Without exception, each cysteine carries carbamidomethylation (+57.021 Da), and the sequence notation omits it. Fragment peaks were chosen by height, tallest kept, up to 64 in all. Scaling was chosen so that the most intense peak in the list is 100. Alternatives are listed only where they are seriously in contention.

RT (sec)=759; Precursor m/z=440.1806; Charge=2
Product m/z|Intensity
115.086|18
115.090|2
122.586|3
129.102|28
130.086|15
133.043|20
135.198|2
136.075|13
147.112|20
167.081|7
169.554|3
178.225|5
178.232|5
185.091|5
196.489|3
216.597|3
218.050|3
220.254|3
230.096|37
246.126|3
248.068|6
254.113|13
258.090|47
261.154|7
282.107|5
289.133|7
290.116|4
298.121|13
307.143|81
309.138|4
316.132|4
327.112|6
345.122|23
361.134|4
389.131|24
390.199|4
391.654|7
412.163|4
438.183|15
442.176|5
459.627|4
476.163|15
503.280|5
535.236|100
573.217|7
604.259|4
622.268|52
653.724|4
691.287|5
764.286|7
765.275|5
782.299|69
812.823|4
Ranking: {"PCSPMCK": "very high, 99%"}
Formula: C34H58N10O11S3 | Cleavages seen: 6 of 6 | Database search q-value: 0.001 | Species: Homo sapiens | Measured neutral mass: 878.347 Da | Residues whose order the peaks leave open: none
Fragment annotation:
129.10  y1-H2O
130.09  y1-NH3
133.04  immonium C(cam)
147.11  y1
167.08  internal-SP-H2O
185.09  internal-SP
230.10  a2
248.07  internal-CS
258.09  b2
289.13  y2-H2O
290.12  y2-NH3
298.12  internal-SPM-H2O
307.14  y2
316.13  internal-SPM
327.11  b3-H2O
345.12  b3
389.13  internal-PMC
391.65  y6^2+
438.18  y3
442.18  b4
476.16  internal-CSPM
535.24  y4
573.22  b5
604.26  y5-H2O
622.27  y5
764.29  y6-H2O
765.28  y6-NH3
782.30  y6

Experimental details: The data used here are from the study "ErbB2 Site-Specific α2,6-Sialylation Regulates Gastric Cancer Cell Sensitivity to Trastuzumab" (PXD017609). The sample was taken from Homo sapiens. Experimental condition: material: ErbB2 immunoprecipitate, gel band. Digestion of the proteins employed trypsin. Fragmentation by HCD; spectra measured on Orbitrap Fusion.